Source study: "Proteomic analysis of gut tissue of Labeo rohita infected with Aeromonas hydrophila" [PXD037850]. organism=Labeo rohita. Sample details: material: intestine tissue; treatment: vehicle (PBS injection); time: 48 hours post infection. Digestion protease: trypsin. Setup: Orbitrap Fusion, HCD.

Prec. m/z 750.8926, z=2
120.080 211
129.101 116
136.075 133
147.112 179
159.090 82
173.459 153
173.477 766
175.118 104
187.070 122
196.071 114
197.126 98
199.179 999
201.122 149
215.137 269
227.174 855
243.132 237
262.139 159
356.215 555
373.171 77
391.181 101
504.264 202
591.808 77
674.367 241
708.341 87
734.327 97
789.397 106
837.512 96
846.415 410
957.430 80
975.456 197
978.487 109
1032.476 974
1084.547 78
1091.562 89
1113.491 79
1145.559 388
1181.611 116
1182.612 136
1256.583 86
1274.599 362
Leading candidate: LLELGEGDGLLEDK
Probability correct: 99%
Elemental formula: C65H109N15O25
Calculated mass: 1499.7719 Da
Bonds covered: 11 of 13
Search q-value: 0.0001
Source protein: Integrin beta (ROHU_036626, A0A498N603)
Residues: 1031-1044
Protein's organism: Labeo rohita
Ion assignments: 129.101 is y1-H2O; 147.112 is y1; 187.070 is internal-GE; 199.179 is a2; 215.137 is internal-LE-CO; 227.174 is b2; 243.132 is internal-LE; 262.139 is y2; 356.215 is b3; 373.171 is y3-H2O; 391.181 is y3; 504.264 is y4; 674.367 is y6; 789.397 is y7; 846.415 is y8; 975.456 is y9; 1032.476 is y10; 1145.559 is y11; 1256.583 is y12-H2O; 1274.599 is y12